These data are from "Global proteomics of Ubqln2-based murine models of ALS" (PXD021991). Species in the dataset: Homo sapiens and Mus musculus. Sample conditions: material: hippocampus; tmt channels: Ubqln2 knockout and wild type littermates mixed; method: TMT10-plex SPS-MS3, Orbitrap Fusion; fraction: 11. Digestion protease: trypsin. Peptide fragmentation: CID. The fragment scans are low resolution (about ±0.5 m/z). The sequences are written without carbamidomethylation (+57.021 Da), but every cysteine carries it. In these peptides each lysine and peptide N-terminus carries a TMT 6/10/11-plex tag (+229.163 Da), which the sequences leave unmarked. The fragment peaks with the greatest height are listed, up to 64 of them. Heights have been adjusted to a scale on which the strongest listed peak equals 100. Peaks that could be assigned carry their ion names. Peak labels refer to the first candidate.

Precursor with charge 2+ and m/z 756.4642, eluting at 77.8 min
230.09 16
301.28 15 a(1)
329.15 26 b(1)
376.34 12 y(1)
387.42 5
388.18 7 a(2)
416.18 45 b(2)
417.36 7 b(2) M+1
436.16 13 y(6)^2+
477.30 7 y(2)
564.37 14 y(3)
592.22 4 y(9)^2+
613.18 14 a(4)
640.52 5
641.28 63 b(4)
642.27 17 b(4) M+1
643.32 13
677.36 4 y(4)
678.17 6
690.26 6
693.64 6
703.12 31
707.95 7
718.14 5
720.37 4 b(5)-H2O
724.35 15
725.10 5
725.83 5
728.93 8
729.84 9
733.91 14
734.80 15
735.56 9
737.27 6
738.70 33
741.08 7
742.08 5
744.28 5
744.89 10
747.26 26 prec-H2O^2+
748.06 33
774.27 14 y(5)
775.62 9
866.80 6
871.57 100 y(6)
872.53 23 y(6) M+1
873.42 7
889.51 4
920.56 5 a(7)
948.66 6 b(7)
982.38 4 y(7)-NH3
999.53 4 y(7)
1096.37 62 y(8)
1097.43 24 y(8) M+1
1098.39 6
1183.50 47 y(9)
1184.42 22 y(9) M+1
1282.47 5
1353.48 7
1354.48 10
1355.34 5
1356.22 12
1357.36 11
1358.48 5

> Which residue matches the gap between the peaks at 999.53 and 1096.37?
Between the peaks lies a gap of 96.84, matching proline (P), for which the residue mass is 97.05.

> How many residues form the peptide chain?
A total of 10 residues.

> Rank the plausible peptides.
VSPQPPLSTK [firm, 99%]

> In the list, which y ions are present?
y1, y2, y3, y4, y5, y6, y7, y8 and y9.

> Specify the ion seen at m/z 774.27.
The peak at m/z 774.27 is the ion y(5), which here means the last 5 residues (PLSTK), charge 1+.

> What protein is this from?
Protein bassoon (Bsn, O88737, Mus musculus), residues 300 to 309.